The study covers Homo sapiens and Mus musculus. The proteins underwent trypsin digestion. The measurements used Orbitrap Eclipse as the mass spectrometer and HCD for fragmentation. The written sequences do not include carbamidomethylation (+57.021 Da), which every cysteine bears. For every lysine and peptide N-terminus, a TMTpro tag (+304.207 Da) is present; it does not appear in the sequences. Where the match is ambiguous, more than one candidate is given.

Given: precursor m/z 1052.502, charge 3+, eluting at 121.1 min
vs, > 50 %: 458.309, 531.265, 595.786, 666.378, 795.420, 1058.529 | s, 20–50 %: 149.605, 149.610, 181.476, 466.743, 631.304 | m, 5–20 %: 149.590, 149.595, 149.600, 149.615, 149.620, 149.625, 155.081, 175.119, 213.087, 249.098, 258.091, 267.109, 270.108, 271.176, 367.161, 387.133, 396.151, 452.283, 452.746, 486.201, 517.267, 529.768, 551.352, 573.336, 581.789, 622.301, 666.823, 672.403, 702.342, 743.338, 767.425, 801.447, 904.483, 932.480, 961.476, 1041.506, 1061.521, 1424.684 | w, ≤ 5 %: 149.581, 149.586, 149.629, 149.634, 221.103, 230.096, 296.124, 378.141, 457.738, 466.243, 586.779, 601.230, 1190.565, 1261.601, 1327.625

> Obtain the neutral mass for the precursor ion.
With 1.00728 as the proton mass, (m/z − 1.00728) × 3 = 3154.484 Da.

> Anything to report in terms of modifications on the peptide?
No, there is none to report.

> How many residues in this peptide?
Residues: 27.

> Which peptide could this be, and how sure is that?
FVDEHEEAAAAAGEPGPDPCEVDGLLR [99%]

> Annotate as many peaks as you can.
{"155.081": "int PG", "175.119": "y(1)", "213.087": "int PD", "230.096": "int PC-28", "249.098": "int EH-18", "258.091": "int PC", "267.109": "int EH", "270.108": "int GPD", "271.176": "y(2)-17", "367.161": "int PGPD", "378.141": "int EHE-18", "387.133": "int PCE", "396.151": "int EHE", "452.283": "b(1)", "457.738": "b(5)-18^2", "458.309": "y(4)", "466.743": "b(5)^2", "486.201": "int PCEV", "529.768": "y(9)^2", "531.265": "b(6)^2", "551.352": "b(2)", "573.336": "y(5)", "586.779": "b(7)-18^2", "595.786": "b(7)^2", "601.230": "int PCEVD", "622.301": "b(8)-18^2", "631.304": "b(8)^2", "666.378": "b(3)", "666.823": "b(9)^2", "672.403": "y(6)", "702.342": "b(10)^2", "767.425": "a(4)", "795.420": "b(4)", "801.447": "y(7)", "904.483": "a(5)", "932.480": "b(5)", "961.476": "y(8)", "1041.506": "y(9)-17", "1058.529": "y(9)", "1061.521": "b(6)", "1190.565": "b(7)", "1261.601": "b(8)", "1327.625": "y(12)", "1424.684": "y(13)"}

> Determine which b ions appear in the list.
b1, b2, b3, b4, b5, b6, b7, b8, b9 and b10.

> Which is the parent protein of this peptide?
Actin-related protein 2/3 complex subunit 5-like protein (Arpc5l, Q9D898, Mus musculus), residues 23 to 49.

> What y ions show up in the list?
y1, y4, y5, y6, y7, y8, y9, y12 and y13.

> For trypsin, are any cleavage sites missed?
Missed sites: 0.